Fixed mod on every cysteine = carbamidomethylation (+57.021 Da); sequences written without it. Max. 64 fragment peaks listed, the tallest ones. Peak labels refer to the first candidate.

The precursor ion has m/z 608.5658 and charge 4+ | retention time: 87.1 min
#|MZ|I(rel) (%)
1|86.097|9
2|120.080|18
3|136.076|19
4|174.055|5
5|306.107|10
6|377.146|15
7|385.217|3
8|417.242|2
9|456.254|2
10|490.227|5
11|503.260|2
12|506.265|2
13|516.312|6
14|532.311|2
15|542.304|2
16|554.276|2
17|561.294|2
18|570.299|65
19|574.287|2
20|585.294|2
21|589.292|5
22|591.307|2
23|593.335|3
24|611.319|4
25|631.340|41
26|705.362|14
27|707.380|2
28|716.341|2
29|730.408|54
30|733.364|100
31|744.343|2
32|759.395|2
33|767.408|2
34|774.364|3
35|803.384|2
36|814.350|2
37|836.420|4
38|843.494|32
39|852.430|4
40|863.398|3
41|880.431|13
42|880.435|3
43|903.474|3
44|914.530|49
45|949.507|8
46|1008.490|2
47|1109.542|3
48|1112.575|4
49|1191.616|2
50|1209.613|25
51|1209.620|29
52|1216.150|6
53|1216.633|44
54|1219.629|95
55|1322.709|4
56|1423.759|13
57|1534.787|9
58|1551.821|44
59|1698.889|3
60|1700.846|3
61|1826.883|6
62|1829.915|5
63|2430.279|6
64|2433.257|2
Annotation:
ion	m/z
y5	593.335
y6	707.380
y7	836.420
y8	949.507
y9	1112.575
y10	1209.620
y11	1322.709
y12	1423.759
y13	1551.821
y14	1698.889
b3	385.217
b4	456.254
b5	570.299
b6	733.364
b7	880.431
b8	1008.490
b9	1109.542
y10-H2O	1191.616
y13-NH3	1534.787
y13-H2O++	767.408
b6-NH3	716.341
b7-NH3	863.398
a5	542.304
a7	852.430
immonium L/I	86.097
immonium F	120.080
immonium Y	136.076
Likeliest peptide: RLDANYFQTLPYLENFNKGK
Certainty: near certain
Mods: none
Precursor mass error: +0.4 ppm
Explained intensity: 44%

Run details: Sample source (organism): Pseudomonas fluorescens. Recorded for this sample: material: cells; medium: BHI broth; time: 24 h growth; extract: whole-cell lysate, tryptic digest. For digestion, trypsin was used. Run on TripleTOF 6600.